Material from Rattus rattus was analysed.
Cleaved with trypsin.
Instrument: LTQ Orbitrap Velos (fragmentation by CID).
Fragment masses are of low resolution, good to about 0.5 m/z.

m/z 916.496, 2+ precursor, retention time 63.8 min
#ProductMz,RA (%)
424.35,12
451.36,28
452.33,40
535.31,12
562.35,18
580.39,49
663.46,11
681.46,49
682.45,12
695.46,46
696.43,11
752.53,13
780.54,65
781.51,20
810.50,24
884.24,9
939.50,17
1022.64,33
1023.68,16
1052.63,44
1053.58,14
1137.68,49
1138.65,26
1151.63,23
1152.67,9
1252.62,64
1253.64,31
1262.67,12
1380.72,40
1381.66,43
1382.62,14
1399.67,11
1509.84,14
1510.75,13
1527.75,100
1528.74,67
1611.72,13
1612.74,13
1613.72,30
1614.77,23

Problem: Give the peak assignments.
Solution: {"a1": 424.35, "y1": 451.36, "b1": 452.33, "b2-H2O": 535.31, "y2-H2O": 562.35, "y2": 580.39, "b3-H2O": 663.46, "b3": 681.46, "b3 13C": 682.45, "y3": 695.46, "y3 13C": 696.43, "a4": 752.53, "b4": 780.54, "b4 13C": 781.51, "y4": 810.50, "y5": 939.50, "b6": 1022.64, "b6 13C": 1023.68, "y6": 1052.63, "y6 13C": 1053.58, "b7": 1137.68, "b7 13C": 1138.65, "y7": 1151.63, "y7 13C": 1152.67, "b8": 1252.62, "b8 13C": 1253.64, "y8-NH3": 1262.67, "y9": 1380.72, "b9": 1381.66, "b9 13C": 1382.62}

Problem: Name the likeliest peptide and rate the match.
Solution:
1) [+304.2054]-FTQVLEDDEK[+304.2054]	confident, 99%

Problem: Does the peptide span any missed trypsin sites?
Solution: No, none.

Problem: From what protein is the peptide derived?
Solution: Sister chromatid cohesion protein PDS5 homolog B (Pds5b, Q6TRW4, Rattus norvegicus), residues 549 to 558 (shared; other genes: 1).